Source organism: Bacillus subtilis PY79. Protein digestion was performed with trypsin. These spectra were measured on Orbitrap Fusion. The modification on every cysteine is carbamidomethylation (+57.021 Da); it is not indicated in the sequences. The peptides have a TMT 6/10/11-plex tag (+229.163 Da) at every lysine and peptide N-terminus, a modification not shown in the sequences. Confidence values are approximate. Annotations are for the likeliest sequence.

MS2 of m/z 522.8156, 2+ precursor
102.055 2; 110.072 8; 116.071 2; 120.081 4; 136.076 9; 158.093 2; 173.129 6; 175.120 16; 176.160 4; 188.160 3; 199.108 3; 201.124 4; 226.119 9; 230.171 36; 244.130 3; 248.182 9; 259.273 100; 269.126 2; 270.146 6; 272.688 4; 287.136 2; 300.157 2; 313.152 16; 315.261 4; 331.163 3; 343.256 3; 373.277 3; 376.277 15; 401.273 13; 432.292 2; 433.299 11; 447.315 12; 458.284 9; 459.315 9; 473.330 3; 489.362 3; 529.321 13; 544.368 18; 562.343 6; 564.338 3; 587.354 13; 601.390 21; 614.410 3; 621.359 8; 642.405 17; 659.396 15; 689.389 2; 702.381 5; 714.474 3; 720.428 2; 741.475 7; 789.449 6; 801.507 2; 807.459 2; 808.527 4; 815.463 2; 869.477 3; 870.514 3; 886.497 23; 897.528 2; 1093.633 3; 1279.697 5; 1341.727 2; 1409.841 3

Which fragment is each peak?
175.120: y1
587.354: y5
702.381: y6
343.256: b1
458.284: b2
529.321: b3
642.405: b4
741.475: b5
870.514: b6
158.093: y1-NH3
287.136: y2-NH3
315.261: a1
614.410: a4
102.055: Imm-E
230.171: whole tag

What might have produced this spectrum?
IDAIVER, 0.99

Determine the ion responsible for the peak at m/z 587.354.
Assignment for m/z 587.354: y5, i.e. the last 5 residues (AIVER), charge 1+.

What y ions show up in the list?
y1, y5 and y6.